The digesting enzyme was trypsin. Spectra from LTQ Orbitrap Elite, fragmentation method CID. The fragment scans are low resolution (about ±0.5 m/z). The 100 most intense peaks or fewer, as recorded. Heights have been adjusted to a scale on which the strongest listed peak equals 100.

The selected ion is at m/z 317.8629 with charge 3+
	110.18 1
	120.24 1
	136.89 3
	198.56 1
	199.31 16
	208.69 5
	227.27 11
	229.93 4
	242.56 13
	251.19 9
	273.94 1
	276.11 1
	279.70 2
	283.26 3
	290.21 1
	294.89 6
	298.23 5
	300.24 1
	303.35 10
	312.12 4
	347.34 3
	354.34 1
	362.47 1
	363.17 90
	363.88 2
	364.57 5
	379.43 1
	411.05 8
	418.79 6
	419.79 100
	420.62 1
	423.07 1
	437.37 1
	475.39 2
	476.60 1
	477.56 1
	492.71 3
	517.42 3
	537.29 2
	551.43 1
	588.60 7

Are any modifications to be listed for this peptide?
No modifications to list.

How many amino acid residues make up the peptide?
8 residues long.

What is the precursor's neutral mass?
Evaluating 3 × (m/z − 1.00728) gives 950.567 Da.

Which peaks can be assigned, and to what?
199.31  a2
227.27  b2
242.56  y6³⁺
303.35  b5²⁺
312.12  parent-H2O³⁺
347.34  y3
363.17  y6²⁺
411.05  y7-H2O²⁺
419.79  y7²⁺

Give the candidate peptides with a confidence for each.
ILHLKGDR (99%)

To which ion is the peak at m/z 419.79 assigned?
mz=419.79; ion=y7²⁺; description=the last 7 residues (LHLKGDR), charge 2+

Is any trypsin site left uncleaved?
1 (after K5).

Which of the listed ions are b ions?
b2 and b5.